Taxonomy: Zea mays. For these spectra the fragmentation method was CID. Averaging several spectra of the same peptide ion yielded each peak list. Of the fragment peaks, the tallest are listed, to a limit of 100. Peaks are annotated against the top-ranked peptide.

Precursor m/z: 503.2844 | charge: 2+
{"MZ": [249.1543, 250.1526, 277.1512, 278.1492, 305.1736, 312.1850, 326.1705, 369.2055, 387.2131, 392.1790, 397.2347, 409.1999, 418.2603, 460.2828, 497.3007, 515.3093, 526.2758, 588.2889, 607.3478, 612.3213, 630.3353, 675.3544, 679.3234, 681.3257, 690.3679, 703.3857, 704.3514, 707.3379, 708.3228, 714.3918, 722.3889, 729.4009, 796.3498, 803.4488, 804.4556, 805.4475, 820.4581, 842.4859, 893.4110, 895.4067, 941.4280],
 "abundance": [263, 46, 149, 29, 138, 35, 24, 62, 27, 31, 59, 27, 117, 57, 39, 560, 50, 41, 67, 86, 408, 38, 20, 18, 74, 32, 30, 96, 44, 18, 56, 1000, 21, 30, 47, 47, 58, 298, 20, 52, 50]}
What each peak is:
305.17 y3
418.26 y4
515.31 y5
630.34 y6
729.40 y7
842.49 y8
277.15 b2
588.29 b5
497.30 y5-H2O
612.32 y6-H2O
249.15 a2
312.19 internal PIT
326.17 internal DPI
369.21 internal PITG
278.15 b2 isotope
Peptide: YLVDPITGK
Est. probability: 99%
Molecular formula: C47H76N10O14
Theoretical neutral mass: 1004.5542 Da
Residues whose order the peaks leave open: T7-K9